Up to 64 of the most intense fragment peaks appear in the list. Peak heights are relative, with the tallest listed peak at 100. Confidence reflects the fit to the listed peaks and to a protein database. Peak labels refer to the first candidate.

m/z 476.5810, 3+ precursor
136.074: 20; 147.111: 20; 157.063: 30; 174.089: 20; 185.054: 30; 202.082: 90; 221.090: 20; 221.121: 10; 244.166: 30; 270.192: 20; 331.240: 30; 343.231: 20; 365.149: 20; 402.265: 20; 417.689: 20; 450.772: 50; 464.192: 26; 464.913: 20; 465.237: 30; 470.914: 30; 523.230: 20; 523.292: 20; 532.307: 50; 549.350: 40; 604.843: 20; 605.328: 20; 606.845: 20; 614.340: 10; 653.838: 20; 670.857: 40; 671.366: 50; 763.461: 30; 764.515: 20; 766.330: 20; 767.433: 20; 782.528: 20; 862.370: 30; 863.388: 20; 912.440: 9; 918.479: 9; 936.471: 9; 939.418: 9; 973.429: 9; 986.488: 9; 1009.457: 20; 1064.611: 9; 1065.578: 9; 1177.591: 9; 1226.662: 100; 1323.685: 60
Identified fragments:
136.074,Imm-Y
147.111,y1
174.089,a2
185.054,b2-NH3
202.082,b2
331.240,y3
365.149,b3
402.265,y4
450.772,y8++
470.914,precursor-NH3+++
523.292,y9-H2O++
532.307,y9++
549.350,y5
605.328,y10-NH3++
670.857,y11++
763.461,y7
766.330,b6
862.370,b7-NH3
1009.457,b8-NH3
1226.662,y10
1323.685,y11-NH3
Best hit: SNYYHTLFALAK
Confidence in the match: 0.99
Modified residues: none; Chemical formula: C68H98N16O18; Error: -2.3 ppm; Explained intensity: 59%; Backbone bonds with an ion: 10 of 11; Measured neutral mass: 1426.721 Da; Residues the ladder does not order: L10-A11

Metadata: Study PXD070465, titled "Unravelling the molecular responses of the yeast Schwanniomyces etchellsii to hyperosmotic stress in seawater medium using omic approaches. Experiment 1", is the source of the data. Sample details: organism: Schwanniomyces etchellsii; strain: CECT 11406; material: yeast cells. Proteins were digested with trypsin. Instrument: TripleTOF 6600+.